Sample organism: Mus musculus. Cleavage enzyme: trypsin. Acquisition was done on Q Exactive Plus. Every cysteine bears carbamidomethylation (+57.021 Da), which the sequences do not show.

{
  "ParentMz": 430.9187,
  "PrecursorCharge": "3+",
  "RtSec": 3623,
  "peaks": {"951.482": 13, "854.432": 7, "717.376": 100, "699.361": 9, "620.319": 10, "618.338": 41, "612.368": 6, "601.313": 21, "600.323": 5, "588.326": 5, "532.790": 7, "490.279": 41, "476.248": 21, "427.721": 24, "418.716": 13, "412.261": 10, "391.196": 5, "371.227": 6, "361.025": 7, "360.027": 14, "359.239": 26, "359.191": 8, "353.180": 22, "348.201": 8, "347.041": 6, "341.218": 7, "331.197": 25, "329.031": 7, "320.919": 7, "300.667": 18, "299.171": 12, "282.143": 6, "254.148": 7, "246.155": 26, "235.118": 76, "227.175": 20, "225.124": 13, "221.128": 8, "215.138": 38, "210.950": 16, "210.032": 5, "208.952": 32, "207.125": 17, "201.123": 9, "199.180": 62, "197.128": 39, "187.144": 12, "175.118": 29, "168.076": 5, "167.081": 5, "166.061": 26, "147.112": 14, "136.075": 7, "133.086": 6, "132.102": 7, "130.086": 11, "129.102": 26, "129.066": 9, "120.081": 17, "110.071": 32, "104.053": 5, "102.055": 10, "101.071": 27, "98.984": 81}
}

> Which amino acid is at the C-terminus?
K = lysine.

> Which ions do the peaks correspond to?
y1 = 147.112 | y3 = 331.197 | y6 = 620.319 | y7 = 717.376 | y7 2+ = 359.191 | y8 = 854.432 | y8 2+ = 427.721 | y9 = 951.482 | y9 2+ = 476.248 | y10 2+ = 532.790 | b2 = 227.175 | y1-H2O = 129.102 | y1-NH3 = 130.086 | y7-H2O = 699.361 | y8-H2O 2+ = 418.716 | a2 = 199.180 | internal-IPH = 348.201 | imm H = 110.071

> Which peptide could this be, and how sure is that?
ILIPHPTSTPSK (0.99)

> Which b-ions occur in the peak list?
b2.

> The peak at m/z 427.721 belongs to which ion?
m/z 427.721 is y8 2+: the last 8 residues (HPTSTPSK), charge 2+.